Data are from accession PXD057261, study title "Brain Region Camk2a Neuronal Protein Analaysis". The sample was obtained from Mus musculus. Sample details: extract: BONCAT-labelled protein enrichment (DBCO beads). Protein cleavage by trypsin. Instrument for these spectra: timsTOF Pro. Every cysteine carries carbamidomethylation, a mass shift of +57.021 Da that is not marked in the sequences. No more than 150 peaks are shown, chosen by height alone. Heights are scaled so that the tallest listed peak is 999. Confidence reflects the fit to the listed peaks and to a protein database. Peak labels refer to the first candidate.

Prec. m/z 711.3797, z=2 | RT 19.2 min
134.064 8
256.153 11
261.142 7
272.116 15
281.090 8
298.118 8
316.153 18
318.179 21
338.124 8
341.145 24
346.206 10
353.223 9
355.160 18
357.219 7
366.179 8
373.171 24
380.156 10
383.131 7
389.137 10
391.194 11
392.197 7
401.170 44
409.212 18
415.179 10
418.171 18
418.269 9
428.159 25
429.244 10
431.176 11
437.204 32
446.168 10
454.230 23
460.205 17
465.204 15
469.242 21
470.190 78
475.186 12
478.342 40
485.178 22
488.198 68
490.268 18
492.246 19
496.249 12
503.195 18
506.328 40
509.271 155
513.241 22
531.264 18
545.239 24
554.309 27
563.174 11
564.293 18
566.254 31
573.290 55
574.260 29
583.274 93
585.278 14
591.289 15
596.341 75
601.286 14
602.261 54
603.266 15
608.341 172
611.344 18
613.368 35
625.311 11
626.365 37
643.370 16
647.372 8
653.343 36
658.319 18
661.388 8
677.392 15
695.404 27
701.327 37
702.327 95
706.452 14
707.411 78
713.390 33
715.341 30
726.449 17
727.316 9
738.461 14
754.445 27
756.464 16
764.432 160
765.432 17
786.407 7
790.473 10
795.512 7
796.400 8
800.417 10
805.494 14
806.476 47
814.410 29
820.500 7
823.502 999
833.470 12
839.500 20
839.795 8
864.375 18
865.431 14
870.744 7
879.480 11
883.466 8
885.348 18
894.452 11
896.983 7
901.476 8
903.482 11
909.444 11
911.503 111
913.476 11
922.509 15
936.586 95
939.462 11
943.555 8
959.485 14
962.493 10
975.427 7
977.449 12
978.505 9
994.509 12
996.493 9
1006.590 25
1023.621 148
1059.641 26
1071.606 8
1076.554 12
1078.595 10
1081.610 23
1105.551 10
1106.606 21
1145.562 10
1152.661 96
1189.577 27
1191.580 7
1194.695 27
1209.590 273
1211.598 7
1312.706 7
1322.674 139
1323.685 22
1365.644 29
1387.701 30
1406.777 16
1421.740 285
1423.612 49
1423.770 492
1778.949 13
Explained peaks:
  346.206 y3
  509.271 y4
  608.341 y5
  707.411 y6
  764.432 y7
  911.503 y8
  1209.590 y12
  1322.674 y13
  658.319 b7
  715.341 b8
  814.410 b9
  913.476 b10
  492.246 y4-NH3
  1191.580 y12-H2O
  796.400 b9-H2O
  1421.740 p
  490.268 int. VVYQ
  765.432 y7 13C
  1323.685 y13 13C
Best candidate: VIGN[-17.0265]GSFGVVYQAK
Match probability: 0.70
Precursor neutral mass: 1420.745 Da